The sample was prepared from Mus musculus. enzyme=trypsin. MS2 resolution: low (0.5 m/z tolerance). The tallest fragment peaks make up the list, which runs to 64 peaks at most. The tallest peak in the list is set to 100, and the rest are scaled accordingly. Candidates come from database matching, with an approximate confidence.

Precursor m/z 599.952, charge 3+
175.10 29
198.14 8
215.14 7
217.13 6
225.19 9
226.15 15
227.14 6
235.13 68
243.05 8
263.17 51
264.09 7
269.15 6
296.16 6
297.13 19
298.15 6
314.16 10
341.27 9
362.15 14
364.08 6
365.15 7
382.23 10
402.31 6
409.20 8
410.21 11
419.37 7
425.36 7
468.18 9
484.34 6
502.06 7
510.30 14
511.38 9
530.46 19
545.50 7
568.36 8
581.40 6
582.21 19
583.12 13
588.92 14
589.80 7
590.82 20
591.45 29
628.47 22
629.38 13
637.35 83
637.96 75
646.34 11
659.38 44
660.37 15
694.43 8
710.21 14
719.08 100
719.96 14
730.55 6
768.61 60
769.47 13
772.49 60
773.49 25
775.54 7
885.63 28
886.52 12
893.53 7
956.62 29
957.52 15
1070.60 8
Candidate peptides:
1) DFVYPSSAREPSASER | almost certain, 99%
Mods: none; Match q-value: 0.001; Source protein: Vinexin (Sorbs3, Q9R1Z8); Order not shown by the fragments: D1-F2, A8-R9, P11-E15
Peak labels:
175.10 → y1
646.34 → y6
775.54 → y7
502.06 → y9^2+
545.50 → y10^2+
364.08 → y10^3+
588.92 → y11^2+
637.35 → y12^2+
719.08 → y13^2+
768.61 → y14^2+
263.17 → b2
362.15 → b3
235.13 → a2
628.47 → y12-H2O^2+ or y6-H2O